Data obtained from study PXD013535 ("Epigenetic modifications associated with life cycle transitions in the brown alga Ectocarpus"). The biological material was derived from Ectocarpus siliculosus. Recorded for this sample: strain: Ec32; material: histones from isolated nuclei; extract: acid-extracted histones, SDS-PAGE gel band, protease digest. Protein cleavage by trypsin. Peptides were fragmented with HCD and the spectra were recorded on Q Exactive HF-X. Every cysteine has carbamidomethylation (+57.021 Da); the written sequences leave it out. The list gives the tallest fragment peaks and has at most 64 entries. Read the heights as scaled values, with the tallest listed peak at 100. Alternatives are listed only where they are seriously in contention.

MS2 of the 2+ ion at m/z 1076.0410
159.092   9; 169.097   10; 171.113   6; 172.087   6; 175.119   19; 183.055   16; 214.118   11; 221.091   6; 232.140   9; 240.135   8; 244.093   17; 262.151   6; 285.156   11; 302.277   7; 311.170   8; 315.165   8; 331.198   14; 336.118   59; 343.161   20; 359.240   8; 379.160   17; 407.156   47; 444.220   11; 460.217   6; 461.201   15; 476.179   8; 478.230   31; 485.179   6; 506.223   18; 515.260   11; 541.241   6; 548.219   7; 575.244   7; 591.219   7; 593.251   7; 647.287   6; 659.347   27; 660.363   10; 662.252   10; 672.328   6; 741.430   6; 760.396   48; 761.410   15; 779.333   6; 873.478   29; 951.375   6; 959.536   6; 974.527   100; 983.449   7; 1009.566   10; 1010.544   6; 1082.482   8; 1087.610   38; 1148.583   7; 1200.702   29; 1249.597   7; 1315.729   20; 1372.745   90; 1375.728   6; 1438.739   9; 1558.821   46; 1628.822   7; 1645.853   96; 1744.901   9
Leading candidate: YGDAVSWGDLITLTGNEAIR - 0.99
Mods: none | Elemental formula: C95H147N25O32 | Intensity explained: 72% | Bond coverage: 15 of 19 | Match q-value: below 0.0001 | From protein: Plant heme peroxidase family profile domain-containing protein (CAT, D7G523) | Species: Ectocarpus siliculosus
Labelled peaks:
  175.12 y1
  359.24 y3
  659.35 y6
  760.40 y7
  873.48 y8
  974.53 y9
  1087.61 y10
  1200.70 y11
  1315.73 y12
  1372.75 y13
  1558.82 y14
  1645.85 y15
  221.09 b2
  336.12 b3
  407.16 b4
  506.22 b5
  593.25 b6
  779.33 b7
  951.38 b9
  1628.82 y15-17
  575.24 b6-18
  379.16 a4
  478.23 a5
  171.11 internal-AV
  244.09 internal-NE
  343.16 internal-GDAV
  159.09 imm. W